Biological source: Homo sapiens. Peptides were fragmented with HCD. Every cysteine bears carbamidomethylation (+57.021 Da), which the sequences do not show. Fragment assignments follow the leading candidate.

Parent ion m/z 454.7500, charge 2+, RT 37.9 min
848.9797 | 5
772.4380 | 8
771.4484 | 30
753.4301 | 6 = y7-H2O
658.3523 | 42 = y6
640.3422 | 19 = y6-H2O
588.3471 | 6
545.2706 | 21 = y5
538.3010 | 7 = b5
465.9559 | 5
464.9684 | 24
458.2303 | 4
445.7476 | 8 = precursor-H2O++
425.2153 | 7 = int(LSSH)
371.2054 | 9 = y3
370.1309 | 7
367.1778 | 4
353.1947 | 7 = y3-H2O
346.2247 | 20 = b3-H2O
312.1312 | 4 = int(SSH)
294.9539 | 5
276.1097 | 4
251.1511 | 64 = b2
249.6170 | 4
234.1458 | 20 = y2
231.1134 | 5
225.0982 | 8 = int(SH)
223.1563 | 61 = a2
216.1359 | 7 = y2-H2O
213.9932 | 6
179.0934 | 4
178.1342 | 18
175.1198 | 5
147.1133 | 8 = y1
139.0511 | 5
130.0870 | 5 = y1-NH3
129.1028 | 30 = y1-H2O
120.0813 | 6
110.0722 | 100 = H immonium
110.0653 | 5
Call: HLLSSHSK
Confidence: 90%
Modified residues: none; Theoretical neutral mass: 907.4876 Da; Share of listed intensity explained: 74%; Protein's organism: Homo sapiens; Order not shown by the fragments: H1-L2